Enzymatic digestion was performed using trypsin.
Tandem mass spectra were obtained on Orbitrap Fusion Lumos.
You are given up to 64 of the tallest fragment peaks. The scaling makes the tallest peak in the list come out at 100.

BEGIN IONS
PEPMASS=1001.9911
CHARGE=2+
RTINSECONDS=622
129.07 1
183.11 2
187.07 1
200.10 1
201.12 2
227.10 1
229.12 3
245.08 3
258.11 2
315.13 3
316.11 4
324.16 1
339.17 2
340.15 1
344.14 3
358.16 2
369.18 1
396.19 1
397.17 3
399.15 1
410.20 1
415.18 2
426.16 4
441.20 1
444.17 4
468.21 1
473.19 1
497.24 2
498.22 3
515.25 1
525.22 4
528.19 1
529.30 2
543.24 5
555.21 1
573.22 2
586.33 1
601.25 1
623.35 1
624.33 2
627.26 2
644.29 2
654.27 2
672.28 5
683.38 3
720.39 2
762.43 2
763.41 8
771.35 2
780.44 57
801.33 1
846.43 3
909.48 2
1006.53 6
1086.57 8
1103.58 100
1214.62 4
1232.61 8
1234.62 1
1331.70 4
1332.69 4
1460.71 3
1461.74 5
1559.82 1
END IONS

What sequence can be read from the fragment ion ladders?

Neutral mass 2001.968 Da (precursor m/z 1001.9911, 2+).

y series, C-terminal residue first, counted from water plus a proton (19.018):
y 529.30: +510.28 = an unresolved gap
y 586.33: +57.03 = G
y 683.38: +97.05 = P
y 780.44: +97.06 = P
y 909.48: +129.04 = E
y 1006.53: +97.05 = P
y 1103.58: +97.05 = P
y 1232.61: +129.03 = E
y 1460.71: +228.10 = possibly D + L/I, or E + V, or M + P, or N + N (order not shown)
From the final y ion to the full peptide (MH+): 542.26 = an unresolved gap

b ions read from the N-terminal end; the starting point is a proton (1.007):
b 129.07: +128.06 = possibly Q, or A + G (order not shown)
b 200.10: +71.03 = A
b 315.13: +115.03 = D
b 444.17: +129.04 = E
b 543.24: +99.07 = V
b 672.28: +129.04 = E
b 771.35: +99.07 = V

That gives [128.06 Da]ADEVEVEPPEPPG[510.28 Da]; these steps do not settle the rest.

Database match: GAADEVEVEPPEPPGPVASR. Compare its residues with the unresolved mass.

GA accounts for the 128.06 gap (calc. 128.059).
PVASR accounts for the 510.28 gap (calc. 510.291).
Calculated mass 2001.964 Da; observed 2001.968 Da.

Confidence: 99%
Fragment matches: b2 (129.07) | internal AD (187.07) | b3 (200.10) | internal EV-CO (201.12) | internal EP (227.10) | internal EV (229.12) | internal DE (245.08) | internal AAD (258.11) | b4 (315.13) | internal ADE (316.11) | internal EPP (324.16) | internal EVE-H2O (340.15) | internal DEV (344.14) | internal EVE (358.16) | internal ADEV (415.18) | b5-H2O (426.16) | b5 (444.17) | internal DEVE (473.19) | a6 (515.25) | b6-H2O (525.22) | y5 (529.30) | b6 (543.24) | y6 (586.33) | b7-H2O (654.27) | b7 (672.28) | y7 (683.38) | y8-H2O (762.43) | y8-NH3 (763.41) | b8 (771.35) | y8 (780.44) | y9 (909.48) | y10 (1006.53) | y11-NH3 (1086.57) | y11 (1103.58) | y12-H2O (1214.62) | y12 (1232.61) | y13 (1331.70) | y14 (1460.71) | y15 (1559.82)